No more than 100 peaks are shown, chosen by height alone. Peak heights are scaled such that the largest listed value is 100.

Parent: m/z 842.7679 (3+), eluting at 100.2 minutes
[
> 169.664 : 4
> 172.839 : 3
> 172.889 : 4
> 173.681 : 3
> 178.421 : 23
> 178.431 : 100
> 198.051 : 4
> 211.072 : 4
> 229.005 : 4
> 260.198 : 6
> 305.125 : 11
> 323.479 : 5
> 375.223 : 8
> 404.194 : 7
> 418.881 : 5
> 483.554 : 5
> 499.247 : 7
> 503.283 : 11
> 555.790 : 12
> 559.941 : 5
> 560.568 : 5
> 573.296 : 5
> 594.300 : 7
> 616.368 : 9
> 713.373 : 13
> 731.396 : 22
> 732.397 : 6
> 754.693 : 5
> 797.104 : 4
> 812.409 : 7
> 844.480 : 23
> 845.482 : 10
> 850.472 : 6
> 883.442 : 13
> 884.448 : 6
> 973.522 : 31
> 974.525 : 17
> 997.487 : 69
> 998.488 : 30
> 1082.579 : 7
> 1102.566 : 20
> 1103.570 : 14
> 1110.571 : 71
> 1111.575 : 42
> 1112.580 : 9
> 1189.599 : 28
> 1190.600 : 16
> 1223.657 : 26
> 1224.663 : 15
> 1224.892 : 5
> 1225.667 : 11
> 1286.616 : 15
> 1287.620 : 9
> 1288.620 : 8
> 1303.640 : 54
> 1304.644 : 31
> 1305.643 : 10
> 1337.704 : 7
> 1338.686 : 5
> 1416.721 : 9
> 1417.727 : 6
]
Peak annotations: 260.198 [y2], 375.223 [y3], 503.283 [y4], 616.368 [y5], 731.396 [y6], 844.480 [y7], 973.522 [y8], 1102.566 [y9], 1189.599 [y10], 1303.640 [y11], 1416.721 [y12], 305.125 [b2], 404.194 [b3], 812.409 [b7], 883.442 [b8], 997.487 [b9], 499.247 [b9^2], 1110.571 [b10], 555.790 [b10^2], 1223.657 [b11], 1337.704 [b12], 1286.616 [y11-NH3], 1082.579 [a10], 732.397 [y6 isotope], 845.482 [y7 isotope], 884.448 [b8 isotope], 974.525 [y8 isotope], 998.488 [b9 isotope], 1103.570 [y9 isotope], 1111.575 [b10 isotope], 1112.580 [b10 2nd isotope], 1190.600 [y10 isotope], 1224.663 [b11 isotope], 1225.667 [b11 2nd isotope], 1287.620 [y11-NH3 isotope], 1288.620 [y11-NH3 2nd isotope], 1304.644 [y11 isotope], 1305.643 [y11 2nd isotope], 1417.727 [y12 isotope]
Best match: [+43.0058]-NFVASHIANILNSEELDIQDLK (0.80)
Neutral mass: 2525.282 Da

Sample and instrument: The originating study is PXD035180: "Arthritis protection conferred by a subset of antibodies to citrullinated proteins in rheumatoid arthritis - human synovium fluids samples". The sample derives from Homo sapiens. Synovial fluid from rheumatoid arthritis patients was subjected to immunoprecipitation with monoclonal anti-citrullinated protein antibodies (E4, L2, and the non-citrulline-binding mutant E4m) to identify captured proteins. Experimental condition: material: synovial fluid, immunoprecipitated; clinical group: rheumatoid arthritis. The proteins underwent trypsin digestion. Precursors were fragmented using HCD; instrument: Orbitrap Fusion Lumos.